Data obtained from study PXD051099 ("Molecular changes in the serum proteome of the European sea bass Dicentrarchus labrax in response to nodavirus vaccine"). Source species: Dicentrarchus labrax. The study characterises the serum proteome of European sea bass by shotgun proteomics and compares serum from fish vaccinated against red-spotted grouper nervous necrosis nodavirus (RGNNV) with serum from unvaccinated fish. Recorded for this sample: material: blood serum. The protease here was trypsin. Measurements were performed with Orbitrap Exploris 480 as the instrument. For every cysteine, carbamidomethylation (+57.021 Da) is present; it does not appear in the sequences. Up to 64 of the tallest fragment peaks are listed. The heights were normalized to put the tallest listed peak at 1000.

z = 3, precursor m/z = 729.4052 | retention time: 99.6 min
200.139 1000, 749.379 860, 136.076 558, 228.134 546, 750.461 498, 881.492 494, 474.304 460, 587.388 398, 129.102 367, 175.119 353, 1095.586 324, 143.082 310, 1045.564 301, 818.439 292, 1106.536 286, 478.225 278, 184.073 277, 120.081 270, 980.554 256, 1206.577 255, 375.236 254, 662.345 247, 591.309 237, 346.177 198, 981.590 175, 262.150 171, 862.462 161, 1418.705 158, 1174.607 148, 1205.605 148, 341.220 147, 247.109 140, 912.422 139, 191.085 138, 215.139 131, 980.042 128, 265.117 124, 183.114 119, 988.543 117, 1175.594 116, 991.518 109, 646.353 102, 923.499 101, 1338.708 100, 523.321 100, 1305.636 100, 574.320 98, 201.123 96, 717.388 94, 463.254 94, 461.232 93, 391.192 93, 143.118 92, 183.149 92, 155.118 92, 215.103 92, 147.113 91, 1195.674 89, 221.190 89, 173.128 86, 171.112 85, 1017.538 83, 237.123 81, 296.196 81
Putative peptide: NIITVVKNVVDEISALSSER, very high
Modifications: none
Elemental formula: C94H164N26O33
Share of listed intensity explained: 36%
Backbone bonds with an ion: 13 of 19
Precursor neutral mass: 2185.194 Da
Interpreted peaks: 175.119 (y1 +R) | 391.192 (y3 +SE) | 478.225 (y4 +S) | 591.309 (y5 +L) | 662.345 (y6 +A) | 749.379 (y7 +S) | 862.462 (y8 +I) | 991.518 (y9 +E) | 1106.536 (y10 +D) | 1205.605 (y11 +V) | 1418.705 (y13 +NV) | 923.499 (y17 2+) | 980.042 (y18 2+ +I) | 228.134 (b2 +NI) | 341.220 (b3 +I) | 523.321 (b5-H2O) | 200.139 (a2)